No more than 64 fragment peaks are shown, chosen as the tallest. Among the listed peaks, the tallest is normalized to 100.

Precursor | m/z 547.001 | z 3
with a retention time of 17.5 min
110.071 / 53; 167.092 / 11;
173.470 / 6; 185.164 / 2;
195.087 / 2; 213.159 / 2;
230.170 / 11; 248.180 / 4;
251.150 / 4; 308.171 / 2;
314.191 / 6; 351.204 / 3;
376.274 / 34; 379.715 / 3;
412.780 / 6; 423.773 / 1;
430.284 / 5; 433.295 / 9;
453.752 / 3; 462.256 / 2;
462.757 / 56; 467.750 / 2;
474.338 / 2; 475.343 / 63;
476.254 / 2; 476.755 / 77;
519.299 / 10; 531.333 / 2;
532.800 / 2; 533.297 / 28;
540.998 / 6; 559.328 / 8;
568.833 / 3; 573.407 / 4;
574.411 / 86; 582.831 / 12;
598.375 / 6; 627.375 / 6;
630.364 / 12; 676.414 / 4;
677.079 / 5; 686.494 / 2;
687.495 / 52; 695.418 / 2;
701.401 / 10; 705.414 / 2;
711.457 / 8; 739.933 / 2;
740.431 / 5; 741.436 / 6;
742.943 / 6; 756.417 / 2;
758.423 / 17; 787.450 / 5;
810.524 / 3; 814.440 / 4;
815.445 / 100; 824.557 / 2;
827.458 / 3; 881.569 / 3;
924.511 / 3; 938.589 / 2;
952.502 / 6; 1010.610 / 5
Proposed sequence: [TMT6plex]-SIEAAGGHLVVK[TMT6plex]
Assignment confidence: 99%
Competing matches: n/a
Molecular formula: C68[13C]8H129N17[15N]2O20; Monoisotopic mass: 1637.9870 Da; Intensity explained: 77%; Bonds covered: 10 of 11; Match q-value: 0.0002; Precursor neutral mass: 1637.981 Da
Explained peaks:
110.071 → immonium H
167.092 → internal GH-CO
185.164 → internal LV-CO
195.087 → internal GH
213.159 → internal LV
230.170 → cleaved tag
251.150 → internal HL
308.171 → internal GHL
376.274 → y1
412.780 → y5²⁺
430.284 → b2
467.750 → b8-H2O²⁺
475.343 → y2
476.755 → b8²⁺
531.333 → a3
533.297 → b9²⁺
540.998 → prec-H2O³⁺
559.328 → b3
574.411 → y3
582.831 → b10²⁺
630.364 → b4
687.495 → y4
701.401 → b5
758.423 → b6
787.450 → a7
815.445 → b7
824.557 → y5
881.569 → y6
924.511 → a8
938.589 → y7
952.502 → b8

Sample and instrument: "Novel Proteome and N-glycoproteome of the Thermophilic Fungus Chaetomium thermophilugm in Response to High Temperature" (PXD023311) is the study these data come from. The sample was sourced from Thermochaetoides thermophila. Experimental condition: strain: CGMCC 3.17990; material: mycelium; medium: CCM medium; time: 3 days growth; temperature: 30, 50 and 55 °C mixed in one TMT set; fraction: 10. Digest: trypsin. Spectra from Q Exactive Plus, fragmentation method HCD.